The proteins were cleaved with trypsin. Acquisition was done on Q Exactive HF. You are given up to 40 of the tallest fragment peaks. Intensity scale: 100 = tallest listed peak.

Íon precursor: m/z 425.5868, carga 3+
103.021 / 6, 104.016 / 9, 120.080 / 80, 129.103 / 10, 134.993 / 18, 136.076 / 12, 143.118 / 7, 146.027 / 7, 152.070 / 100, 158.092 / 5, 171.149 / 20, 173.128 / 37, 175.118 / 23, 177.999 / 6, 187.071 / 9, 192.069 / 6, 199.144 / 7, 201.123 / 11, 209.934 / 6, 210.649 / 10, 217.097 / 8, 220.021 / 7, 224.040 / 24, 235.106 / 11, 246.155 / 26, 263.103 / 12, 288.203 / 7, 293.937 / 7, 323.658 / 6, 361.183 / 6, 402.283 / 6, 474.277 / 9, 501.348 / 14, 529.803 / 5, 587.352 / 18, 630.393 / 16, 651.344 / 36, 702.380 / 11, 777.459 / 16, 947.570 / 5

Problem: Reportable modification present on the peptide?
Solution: No, nothing to report.

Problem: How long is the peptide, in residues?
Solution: 11 residues long.

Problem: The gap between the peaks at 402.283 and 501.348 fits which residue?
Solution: It works out to 99.065, which fits valine (V) (residue mass 99.068).

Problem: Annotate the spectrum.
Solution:
- 120.080: immonium F
- 175.118: y1
- 171.149: a2
- 777.459: y6
- 630.393: y5
- 501.348: y4
- 199.144: b2
- 402.283: y3
- 947.570: y8
- 158.092: y1-NH3
- 529.803: y9-H2O(2+)

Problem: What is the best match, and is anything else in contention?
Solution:
- VVEGLFEVVKR | 0.99

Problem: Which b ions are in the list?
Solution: b2.

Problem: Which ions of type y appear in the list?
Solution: y1, y3, y4, y5, y6 and y8.

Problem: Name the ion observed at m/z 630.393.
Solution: m/z: 630.393 | Ion: y5 | Description: the last 5 residues (EVVKR), charge 1+

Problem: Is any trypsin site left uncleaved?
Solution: missed=1; after K10.